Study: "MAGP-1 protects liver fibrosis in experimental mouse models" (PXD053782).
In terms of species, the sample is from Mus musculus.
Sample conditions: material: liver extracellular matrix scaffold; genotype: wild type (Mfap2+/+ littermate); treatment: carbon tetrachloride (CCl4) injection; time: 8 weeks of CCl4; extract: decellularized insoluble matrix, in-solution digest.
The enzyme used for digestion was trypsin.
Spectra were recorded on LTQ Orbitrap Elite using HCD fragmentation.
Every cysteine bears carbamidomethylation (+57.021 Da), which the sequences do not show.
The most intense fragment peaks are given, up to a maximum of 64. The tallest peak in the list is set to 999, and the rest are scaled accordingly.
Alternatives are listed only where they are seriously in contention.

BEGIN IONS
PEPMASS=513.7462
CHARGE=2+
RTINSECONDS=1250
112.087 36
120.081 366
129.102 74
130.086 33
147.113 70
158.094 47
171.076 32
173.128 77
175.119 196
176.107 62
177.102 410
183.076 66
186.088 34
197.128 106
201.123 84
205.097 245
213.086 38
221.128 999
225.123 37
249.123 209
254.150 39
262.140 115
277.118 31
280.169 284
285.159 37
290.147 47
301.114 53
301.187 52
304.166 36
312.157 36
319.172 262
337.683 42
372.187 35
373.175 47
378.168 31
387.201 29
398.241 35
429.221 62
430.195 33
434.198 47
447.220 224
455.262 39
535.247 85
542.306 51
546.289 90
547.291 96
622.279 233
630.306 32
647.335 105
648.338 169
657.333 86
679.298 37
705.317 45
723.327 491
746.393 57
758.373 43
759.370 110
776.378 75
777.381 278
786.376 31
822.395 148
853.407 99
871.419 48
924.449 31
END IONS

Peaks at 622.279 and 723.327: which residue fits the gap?
The gap amounts to 101.048; the matching residue is threonine (T) at residue mass 101.048.

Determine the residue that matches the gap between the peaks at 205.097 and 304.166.
The match is valine (V): gap 99.069, residue mass 99.068.

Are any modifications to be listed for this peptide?
No reportable modification.

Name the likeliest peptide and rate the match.
GFVTSTDGSR
Chance of being right: 0.99
Runners-up: none found

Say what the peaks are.
imm(R-17) (112.087) | imm(F) (120.081) | y1-17 (158.094) | y1 (175.119) | a2 (177.102) | b2 (205.097) | b3 (304.166) | y3 (319.172) | b4-18 (387.201) | y4 (434.198) | y5 (535.247) | y6 (622.279) | y7-18 (705.317) | y7 (723.327) | y8 (822.395)
Another precursor seems to contribute: TFETVGQDK [z=2] - y1 (147.113) | b2 (249.123) | y2 (262.140) | b3 (378.168) | y4 (447.220) | y5 (546.289) | y6 (647.335) | y7 (776.378)